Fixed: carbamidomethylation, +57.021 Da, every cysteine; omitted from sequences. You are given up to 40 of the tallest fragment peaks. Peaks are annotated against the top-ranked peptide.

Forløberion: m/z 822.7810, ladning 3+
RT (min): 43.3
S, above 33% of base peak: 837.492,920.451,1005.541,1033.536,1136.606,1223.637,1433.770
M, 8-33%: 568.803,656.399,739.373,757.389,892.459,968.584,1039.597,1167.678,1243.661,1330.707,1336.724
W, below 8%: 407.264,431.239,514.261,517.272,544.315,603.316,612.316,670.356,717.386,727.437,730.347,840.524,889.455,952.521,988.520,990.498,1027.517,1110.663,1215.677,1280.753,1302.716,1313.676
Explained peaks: 407.264 (y3), 837.492 (y7), 952.521 (y8), 1136.606 (y10), 568.803 (y10(2+)), 1223.637 (y11), 612.316 (y11(2+)), 1336.724 (y12), 1433.770 (y13), 717.386 (y13(2+)), 514.261 (b4), 670.356 (b6), 757.389 (b7), 920.451 (b8), 1033.536 (b9), 517.272 (b9(2+)), 1243.661 (b11), 1330.707 (b12), 603.316 (y11-18(2+)), 739.373 (b7-18), 1313.676 (b12-17), 892.459 (a8), 1005.541 (a9), 1215.677 (a11), 1302.716 (a12), 544.315 (PSFVL internal)
Assignment: REVEVGSYLPLSPSDPSFVLFK - highly likely
Molecular formula: C115H176N26O34; Monoisotopic mass: 2465.2842 Da; Intensity explained: 86%; Source protein: PsbP domain-containing protein 6, chloroplastic (PPD6, Q9LXX5); Protein positions: 68-89; Taxon: Arabidopsis thaliana; Neutral mass: 2465.321 Da; Cleavage: one end was not made by the enzyme; Residues the ladder does not order: R1-E4, V5-G6, P13-S14, P16-V19, L20-K22

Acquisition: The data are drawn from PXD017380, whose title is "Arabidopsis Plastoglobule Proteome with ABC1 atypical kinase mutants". The sample was prepared from Arabidopsis thaliana. Recorded for this sample: strain: Col-0; time: 2.5 weeks growth; medium: soil, 16 hour photoperiod. Proteolysis was carried out with trypsin. Tandem mass spectra were obtained on Q Exactive.